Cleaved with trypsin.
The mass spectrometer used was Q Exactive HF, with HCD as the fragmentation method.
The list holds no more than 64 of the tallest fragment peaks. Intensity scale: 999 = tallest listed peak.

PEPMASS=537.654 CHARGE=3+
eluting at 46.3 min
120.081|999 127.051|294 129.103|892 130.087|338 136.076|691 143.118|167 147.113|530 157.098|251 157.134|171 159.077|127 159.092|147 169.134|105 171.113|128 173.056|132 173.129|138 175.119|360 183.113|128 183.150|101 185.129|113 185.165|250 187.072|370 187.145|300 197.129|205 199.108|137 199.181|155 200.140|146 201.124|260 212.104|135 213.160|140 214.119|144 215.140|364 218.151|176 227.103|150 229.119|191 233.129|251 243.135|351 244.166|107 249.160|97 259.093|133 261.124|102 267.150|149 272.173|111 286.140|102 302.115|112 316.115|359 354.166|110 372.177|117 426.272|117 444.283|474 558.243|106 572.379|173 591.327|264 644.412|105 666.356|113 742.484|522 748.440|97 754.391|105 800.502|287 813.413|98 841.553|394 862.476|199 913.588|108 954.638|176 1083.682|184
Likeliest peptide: VGEEIE(me)VVGLKPTVK (confidence 60%)
Neutral mass: 1609.940 Da
Fragment assignments:
a2	129.103
y1	147.113
y7	742.484
y4	444.283
y8	841.553
int GEE	316.115
y1-NH3	130.087
b2	157.098
y10	1083.682
y5	572.379
int EEI	372.177
y4-H2O	426.272
int EEI-H2O	354.166
b3	286.140